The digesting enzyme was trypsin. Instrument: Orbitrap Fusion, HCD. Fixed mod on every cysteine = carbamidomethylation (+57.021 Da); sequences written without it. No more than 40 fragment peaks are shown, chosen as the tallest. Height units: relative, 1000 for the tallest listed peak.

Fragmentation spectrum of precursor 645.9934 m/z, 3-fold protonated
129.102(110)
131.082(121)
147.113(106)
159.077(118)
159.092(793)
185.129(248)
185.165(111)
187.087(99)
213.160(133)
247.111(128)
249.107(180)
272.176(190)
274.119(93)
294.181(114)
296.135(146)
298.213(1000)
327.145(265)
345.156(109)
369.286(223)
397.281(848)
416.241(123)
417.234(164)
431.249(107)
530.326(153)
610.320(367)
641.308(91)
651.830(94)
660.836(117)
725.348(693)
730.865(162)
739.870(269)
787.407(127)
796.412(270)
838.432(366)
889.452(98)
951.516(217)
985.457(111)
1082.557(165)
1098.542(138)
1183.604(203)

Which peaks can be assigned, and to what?
y1 147.113, y2 294.181, y6 610.320, y7 725.348, y8 838.432, y9 951.516, y10 1082.557, y11 1183.604, y12²⁺ 660.836, y14²⁺ 739.870, y15²⁺ 796.412, y16²⁺ 889.452, b2 159.077, b3 345.156, b9 985.457, b10 1098.542, y1-H2O 129.102, y12-H2O²⁺ 651.830, y14-H2O²⁺ 730.865, y15-H2O²⁺ 787.407, b3-H2O 327.145, a2 131.082, int SW 274.119, int TGH 296.135, imm W 159.092

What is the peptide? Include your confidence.
ASWITGHTMLIDGGTTFK [secure, 99%]